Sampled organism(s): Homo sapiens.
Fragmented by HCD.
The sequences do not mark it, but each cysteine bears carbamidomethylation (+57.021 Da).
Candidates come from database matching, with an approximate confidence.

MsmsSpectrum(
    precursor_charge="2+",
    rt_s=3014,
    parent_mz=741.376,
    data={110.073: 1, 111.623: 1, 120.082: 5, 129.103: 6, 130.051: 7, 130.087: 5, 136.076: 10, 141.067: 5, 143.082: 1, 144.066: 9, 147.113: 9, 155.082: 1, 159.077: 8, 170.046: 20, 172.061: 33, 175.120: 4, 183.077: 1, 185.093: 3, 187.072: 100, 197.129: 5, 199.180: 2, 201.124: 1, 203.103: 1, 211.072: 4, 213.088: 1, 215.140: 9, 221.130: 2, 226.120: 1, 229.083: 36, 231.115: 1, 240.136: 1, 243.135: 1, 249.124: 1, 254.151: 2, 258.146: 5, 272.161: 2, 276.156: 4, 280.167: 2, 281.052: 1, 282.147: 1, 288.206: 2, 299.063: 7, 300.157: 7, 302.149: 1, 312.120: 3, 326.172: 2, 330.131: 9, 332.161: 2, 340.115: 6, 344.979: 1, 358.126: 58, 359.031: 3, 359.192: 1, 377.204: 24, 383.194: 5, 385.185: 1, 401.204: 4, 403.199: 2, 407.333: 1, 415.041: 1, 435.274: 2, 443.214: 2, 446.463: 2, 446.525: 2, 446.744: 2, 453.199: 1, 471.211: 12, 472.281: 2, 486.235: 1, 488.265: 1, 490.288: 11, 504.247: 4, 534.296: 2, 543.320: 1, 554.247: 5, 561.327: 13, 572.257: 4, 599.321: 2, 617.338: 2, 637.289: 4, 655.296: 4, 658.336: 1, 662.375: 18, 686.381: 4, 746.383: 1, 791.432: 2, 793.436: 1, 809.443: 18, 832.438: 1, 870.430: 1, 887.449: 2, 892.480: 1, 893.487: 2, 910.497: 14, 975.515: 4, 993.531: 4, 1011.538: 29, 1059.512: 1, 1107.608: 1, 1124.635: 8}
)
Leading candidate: (ac)-EGEITTFTALTEK [99%]
Calculated monoisotopic mass: 1480.7297 Da | Protein match: Fibroblast growth factor 1 (FGF1, P05230) | Protein positions: 3-15 | Measured neutral mass: 1480.737 Da
Peaks accounted for:
120.08	immonium F
129.10	y1-H2O
130.09	y1-NH3
144.07	a1
147.11	y1
159.08	GE-CO internal
172.06	b1
185.09	TT-H2O internal
187.07	GE internal
197.13	IT-H2O internal
203.10	TT internal
211.07	b2-H2O
215.14	IT internal
221.13	TF-CO internal
229.08	b2
231.12	TF-H2O internal
243.14	EI internal
249.12	TF internal
258.15	y2-H2O
276.16	y2
282.15	GEI-H2O internal
300.16	GEI internal
330.13	a3
340.12	b3-H2O
358.13	b3
359.19	y3-H2O
377.20	y3
401.20	GEIT internal
443.21	a4
446.74	y8-H2O^2
453.20	b4-H2O
471.21	b4
472.28	y4-H2O
490.29	y4
543.32	y5-H2O
554.25	b5-H2O
561.33	y5
572.26	b5
655.30	b6-H2O
662.38	y6
791.43	y7-H2O
809.44	y7
892.48	y8-H2O
893.49	y8-H2O isotope
910.50	y8
993.53	y9-H2O
1011.54	y9
1107.61	y10-NH3
1124.64	y10